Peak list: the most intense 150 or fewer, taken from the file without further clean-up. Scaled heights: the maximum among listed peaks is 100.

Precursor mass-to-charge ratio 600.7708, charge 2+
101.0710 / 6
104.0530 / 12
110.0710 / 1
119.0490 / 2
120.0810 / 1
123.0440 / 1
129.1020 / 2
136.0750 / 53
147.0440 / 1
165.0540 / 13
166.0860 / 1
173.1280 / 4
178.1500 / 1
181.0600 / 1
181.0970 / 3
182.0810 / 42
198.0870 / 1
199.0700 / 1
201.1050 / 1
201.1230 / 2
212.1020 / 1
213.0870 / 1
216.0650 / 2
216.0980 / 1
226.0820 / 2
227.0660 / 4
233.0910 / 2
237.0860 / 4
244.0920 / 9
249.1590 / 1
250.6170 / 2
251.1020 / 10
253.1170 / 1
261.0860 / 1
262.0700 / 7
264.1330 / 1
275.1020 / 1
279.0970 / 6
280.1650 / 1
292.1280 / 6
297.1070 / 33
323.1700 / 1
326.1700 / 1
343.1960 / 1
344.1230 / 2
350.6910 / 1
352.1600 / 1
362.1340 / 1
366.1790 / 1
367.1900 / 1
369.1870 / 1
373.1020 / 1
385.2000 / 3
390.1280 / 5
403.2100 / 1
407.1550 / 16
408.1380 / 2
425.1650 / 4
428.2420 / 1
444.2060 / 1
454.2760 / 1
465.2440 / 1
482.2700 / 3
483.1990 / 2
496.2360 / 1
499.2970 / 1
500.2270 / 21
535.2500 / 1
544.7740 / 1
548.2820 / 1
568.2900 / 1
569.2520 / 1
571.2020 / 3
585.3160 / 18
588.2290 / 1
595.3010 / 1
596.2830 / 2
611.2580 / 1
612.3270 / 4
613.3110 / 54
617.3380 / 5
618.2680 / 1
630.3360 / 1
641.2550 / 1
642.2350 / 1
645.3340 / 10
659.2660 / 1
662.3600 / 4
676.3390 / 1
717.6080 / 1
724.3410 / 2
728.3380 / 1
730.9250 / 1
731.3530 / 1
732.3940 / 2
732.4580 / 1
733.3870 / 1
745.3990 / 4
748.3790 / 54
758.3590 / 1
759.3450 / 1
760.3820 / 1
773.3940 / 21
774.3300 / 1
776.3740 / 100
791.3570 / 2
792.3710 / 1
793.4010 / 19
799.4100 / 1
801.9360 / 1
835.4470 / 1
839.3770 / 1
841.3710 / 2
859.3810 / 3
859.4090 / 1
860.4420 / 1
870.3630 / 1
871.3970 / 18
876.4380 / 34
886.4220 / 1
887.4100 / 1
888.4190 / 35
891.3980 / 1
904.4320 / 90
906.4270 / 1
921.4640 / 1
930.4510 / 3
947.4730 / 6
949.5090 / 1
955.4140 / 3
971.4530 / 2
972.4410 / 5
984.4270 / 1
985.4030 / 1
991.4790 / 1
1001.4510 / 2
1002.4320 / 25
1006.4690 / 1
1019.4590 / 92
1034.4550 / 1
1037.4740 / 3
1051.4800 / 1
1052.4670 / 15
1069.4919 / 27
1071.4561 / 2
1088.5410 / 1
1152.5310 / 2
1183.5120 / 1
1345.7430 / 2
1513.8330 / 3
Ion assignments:
b6 776.3740
b8 1019.4590
b7 904.4320
a6 748.3790
b5 613.3110
imm. Y 136.0750
y1 182.0810
a7 876.4380
y2 297.1070
y8 1069.4919
b8-NH3 1002.4320
b4 500.2270
internal PRDIYQ 773.3940
a5 585.3160
y3-H2O 407.1550
y8-NH3 1052.4670
imm. M 104.0530
internal PRDIY 645.3340
internal QD 244.0920
y2-H2O 279.0970
internal YQ 292.1280
imm. Q 101.0710
y7 972.4410
y3 425.1650
y4-NH3 571.2020
b3 385.2000
internal PRDI 482.2700
y7-NH3 955.4140
y3-NH3 408.1380
b5-NH3 596.2830
b8-H2O 1001.4510
b4^2 250.6170
b4-NH3 483.1990
b6-NH3 759.3450
b7-NH3 887.4100
internal PRD 369.1870
internal QD-CO 216.0980
a2 201.1050
b7-NH3^2 444.2060
b7-H2O 886.4220
y4 588.2290
y8^2 535.2500
b6-H2O 758.3590
y8-H2O 1051.4800
internal RDIY 548.2820
b5-H2O 595.3010
internal YQ-CO 264.1330
b3-H2O 367.1900
Match: MPRDIYQDY - confident, 99%
Modifications: none
Formula: C53H77N13O17S
Explained intensity: 77%
Cleavages seen: 8 of 8

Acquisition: Experimental condition: organism: Homo sapiens infected with Mycobacterium bovis BCG; strain: THP-1; material: macrophage-like cells (PMA-differentiated); treatment: infection with BCG-GFP; extract: HLA class I-bound peptides (W6/32 immunoprecipitation); fraction: pooled odd HPLC fractions. Which protease was used? None; the peptides were measured undigested. The mass spectrometer used for acquisition was Orbitrap Fusion Lumos.